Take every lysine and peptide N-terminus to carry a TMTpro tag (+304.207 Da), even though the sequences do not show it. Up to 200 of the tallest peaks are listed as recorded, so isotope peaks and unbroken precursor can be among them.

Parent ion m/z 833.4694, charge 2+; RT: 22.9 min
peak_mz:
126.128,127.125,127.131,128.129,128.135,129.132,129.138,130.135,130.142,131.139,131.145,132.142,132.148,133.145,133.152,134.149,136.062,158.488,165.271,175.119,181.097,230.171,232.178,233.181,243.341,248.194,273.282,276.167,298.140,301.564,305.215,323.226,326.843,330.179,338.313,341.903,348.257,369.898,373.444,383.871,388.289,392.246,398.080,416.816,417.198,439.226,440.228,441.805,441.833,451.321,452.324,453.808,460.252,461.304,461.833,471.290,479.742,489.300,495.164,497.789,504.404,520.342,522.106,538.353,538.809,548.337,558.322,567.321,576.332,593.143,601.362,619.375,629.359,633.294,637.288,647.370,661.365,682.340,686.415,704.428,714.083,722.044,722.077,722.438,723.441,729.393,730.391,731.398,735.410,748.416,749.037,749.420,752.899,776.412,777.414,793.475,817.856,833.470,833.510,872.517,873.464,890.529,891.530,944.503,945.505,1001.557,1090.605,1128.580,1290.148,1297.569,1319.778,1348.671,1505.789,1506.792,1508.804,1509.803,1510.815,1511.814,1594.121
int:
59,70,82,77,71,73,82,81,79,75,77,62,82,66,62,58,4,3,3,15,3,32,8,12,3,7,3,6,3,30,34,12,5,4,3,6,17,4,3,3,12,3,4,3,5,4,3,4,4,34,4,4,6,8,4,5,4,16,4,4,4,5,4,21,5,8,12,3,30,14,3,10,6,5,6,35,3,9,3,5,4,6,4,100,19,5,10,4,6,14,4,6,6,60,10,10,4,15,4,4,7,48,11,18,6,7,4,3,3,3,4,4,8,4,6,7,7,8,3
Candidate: PSSAEPAPSSK
ID confidence: very strong
Formula: C60[13C]14H122N14[15N]4O24
Calculated monoisotopic mass: 1664.9230 Da
Precursor error: +0.7 ppm
Intensity explained: 80%
Backbone bonds with an ion: 8 of 10
Taxon: Mus musculus
Interpreted peaks: 722.44 (y4), 127.13 (tag reporter), 132.15 (tag reporter), 129.14 (tag reporter), 130.14 (tag reporter), 130.14 (tag reporter), 131.15 (tag reporter), 128.13 (tag reporter), 131.14 (tag reporter), 129.13 (tag reporter), 128.14 (tag reporter), 127.13 (tag reporter), 133.15 (tag reporter), 133.15 (tag reporter), 132.14 (tag reporter), 776.41 (b5), 126.13 (tag reporter), 134.15 (tag reporter), 890.53 (y6), 647.37 (b4), 451.32 (y1), 305.22 (cleaved tag), 576.33 (b3), 538.35 (y2), 723.44 (y4 M+1), 944.50 (b7), 489.30 (b2), 833.47 (parent²⁺), 748.42 (a5), 558.32 (b3-H2O), 891.53 (y6 M+1), 619.38 (a4), 777.41 (b5 M+1), 793.48 (y5), 548.34 (a3), 461.30 (a2), 1001.56 (y7-H2O), 873.46 (b6), 629.36 (b4-H2O), 749.42 (a5 M+1), 945.51 (b7 M+1), 520.34 (y2-H2O), 471.29 (b2-H2O), 704.43 (y4-H2O), 1090.61 (y8), 872.52 (y6-H2O), 452.32 (y1 M+1), 1128.58 (b9), 298.14 (AEP internal)

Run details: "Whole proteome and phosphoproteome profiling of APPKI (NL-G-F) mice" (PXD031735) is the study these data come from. In terms of species, the sample is from Mus musculus. Conditions of this sample: material: brain. Proteins were subjected to digestion with trypsin. The mass spectrometer used was Q Exactive HF, with HCD as the fragmentation method.